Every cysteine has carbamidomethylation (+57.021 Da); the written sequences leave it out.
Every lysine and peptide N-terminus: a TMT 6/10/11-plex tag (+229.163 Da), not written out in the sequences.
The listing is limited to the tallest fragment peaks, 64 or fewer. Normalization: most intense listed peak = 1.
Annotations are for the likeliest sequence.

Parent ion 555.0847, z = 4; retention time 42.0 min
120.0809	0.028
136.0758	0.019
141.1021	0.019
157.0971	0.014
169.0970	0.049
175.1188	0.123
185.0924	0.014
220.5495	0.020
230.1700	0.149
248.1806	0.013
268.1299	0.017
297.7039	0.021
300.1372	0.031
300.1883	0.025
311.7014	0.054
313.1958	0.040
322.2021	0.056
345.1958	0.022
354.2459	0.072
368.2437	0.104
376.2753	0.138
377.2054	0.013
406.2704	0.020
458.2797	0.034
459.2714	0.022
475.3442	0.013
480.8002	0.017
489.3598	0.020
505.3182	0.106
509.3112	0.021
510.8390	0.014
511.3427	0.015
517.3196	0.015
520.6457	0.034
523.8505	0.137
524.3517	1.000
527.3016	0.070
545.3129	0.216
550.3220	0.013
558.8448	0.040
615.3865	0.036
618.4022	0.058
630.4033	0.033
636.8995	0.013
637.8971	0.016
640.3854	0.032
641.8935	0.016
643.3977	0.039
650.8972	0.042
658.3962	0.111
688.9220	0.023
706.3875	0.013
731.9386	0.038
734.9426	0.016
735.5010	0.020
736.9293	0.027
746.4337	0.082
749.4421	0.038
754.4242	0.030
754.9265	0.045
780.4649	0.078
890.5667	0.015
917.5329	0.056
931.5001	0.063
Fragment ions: b3 545.3129; tag ion 230.1700; y1 376.2753; b4 658.3962; y2 505.3182; y10++ 780.4649; b3-H2O 527.3016; y3 618.4022; y6 917.5329; b8++ 650.8972; internal PSTK 643.3977; y4 749.4421; y9++ 731.9386; y10+++ 520.6457; b2 458.2797; a4 630.4033; b4-H2O 640.3854; internal PAM 300.1372; y6++ 459.2714; b1 345.1958; b10++ 734.9426; b8-H2O++ 641.8935; y7++ 637.8971; a3 517.3196
Peptide matches:
* DLSIPSTKPAMLEK (very high)
Chemical formula: C91[13C]12H176N19[15N]3O28S
Calculated monoisotopic mass: 2216.3059 Da
Mass error: +1.7 ppm
Matched intensity: 37%
Cleavages seen: 11 of 13
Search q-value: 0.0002

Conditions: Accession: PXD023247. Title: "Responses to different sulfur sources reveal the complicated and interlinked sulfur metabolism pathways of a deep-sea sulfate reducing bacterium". Source species: Oceanidesulfovibrio marinus. Sample conditions: run type: fraction series; strain: CS1; material: cells. Digestion enzyme: trypsin. Spectra were recorded on Q Exactive Plus using HCD fragmentation.